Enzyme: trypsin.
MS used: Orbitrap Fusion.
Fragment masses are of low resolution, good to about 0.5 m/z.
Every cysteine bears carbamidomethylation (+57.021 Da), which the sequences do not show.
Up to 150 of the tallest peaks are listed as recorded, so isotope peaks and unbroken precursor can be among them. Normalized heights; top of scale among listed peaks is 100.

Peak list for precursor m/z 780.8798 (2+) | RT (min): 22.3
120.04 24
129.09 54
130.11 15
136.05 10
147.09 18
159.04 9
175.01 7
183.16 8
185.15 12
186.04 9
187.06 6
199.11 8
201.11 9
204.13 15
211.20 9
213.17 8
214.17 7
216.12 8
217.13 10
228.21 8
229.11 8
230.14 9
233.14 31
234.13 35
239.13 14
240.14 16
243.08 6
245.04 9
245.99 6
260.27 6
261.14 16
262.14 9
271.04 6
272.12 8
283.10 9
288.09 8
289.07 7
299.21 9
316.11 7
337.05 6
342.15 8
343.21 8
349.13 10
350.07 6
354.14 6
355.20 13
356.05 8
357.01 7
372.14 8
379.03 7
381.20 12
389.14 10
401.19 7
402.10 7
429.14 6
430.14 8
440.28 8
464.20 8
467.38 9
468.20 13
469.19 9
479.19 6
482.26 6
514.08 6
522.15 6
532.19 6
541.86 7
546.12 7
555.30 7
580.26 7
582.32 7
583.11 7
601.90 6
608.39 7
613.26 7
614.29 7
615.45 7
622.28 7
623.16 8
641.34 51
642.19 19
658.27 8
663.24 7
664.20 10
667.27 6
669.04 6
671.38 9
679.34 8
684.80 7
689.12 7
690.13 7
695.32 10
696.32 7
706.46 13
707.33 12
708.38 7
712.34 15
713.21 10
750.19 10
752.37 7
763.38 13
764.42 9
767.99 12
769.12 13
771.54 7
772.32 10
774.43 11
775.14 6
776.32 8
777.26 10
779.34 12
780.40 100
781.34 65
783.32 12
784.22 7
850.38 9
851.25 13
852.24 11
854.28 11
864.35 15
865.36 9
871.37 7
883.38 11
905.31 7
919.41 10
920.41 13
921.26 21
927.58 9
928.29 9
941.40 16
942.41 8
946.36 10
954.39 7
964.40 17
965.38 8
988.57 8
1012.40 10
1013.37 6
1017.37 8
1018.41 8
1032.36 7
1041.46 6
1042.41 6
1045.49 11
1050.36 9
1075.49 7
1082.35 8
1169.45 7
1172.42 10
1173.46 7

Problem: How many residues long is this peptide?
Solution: 14 residues long.

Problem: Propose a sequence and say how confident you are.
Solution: FIQCASAAAPYFSK (very strong, 99%)

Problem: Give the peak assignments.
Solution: 129.09 = y1-H2O, 136.05 = imm(Y), 147.09 = y1, 216.12 = y2-H2O, 217.13 = y2-NH3, 233.14 = a2, 234.13 = y2, 261.14 = b2, 372.14 = b3-NH3, 381.20 = y3, 389.14 = b3, 532.19 = b4-NH3, 641.34 = y5, 642.19 = y5 iso1, 679.34 = a6, 695.32 = y6-NH3, 707.33 = b6, 708.38 = b6 iso1, 712.34 = y6, 783.32 = y7, 784.22 = y7 iso1, 920.41 = b9, 941.40 = y9, 942.41 = y9 iso1, 1012.40 = y10, 1013.37 = y10 iso1, 1017.37 = b10

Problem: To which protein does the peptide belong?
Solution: Apoptosis inhibitor 5 homolog (cass, Q9V431, Drosophila melanogaster), residues 243 to 256.